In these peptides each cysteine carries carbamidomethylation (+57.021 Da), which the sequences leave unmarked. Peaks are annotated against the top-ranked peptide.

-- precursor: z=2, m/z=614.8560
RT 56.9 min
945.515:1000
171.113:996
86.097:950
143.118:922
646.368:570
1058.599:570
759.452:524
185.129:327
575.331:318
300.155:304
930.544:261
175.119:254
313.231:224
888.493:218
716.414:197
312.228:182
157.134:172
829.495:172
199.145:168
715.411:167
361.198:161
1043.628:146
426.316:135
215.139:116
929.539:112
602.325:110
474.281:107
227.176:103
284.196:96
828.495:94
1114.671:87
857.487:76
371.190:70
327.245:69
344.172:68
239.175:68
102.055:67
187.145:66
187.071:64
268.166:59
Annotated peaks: 175.119 y1; 361.198 y2; 474.281 y3; 575.331 y4; 646.368 y5; 759.452 y6; 888.493 y7; 945.515 y8; 1058.599 y9; 171.113 b2; 284.196 b3; 344.172 y2-NH3; 143.118 a2; 187.071 internal GE; 187.145 internal TI-CO; 215.139 internal TI; 300.155 internal LGE; 371.190 internal GELA; 86.097 immonium L/I; 102.055 immonium E
Candidate: AVLGELATIWR (prob. 99%)
Mods: none
Mass error: -0.1 ppm
Share of listed intensity explained: 72%
Protein: NADH dehydrogenase/NAD(P)H nitroreductase (FRAAL2428, Q0RN18)
Order not fixed by the main ion series: A1-V2
Apparently also in the isolation window: IALTLLNELAR (2+, m/z 613.88): 185.129 b2; 602.325 y5; 715.411 y6; 828.495 y7; 929.539 y8

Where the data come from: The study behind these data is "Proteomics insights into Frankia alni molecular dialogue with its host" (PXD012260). Origin (species): Frankia alni ACN14a. Sample details: strain: ACN14a. The proteins underwent trypsin digestion. Recorded on Q Exactive.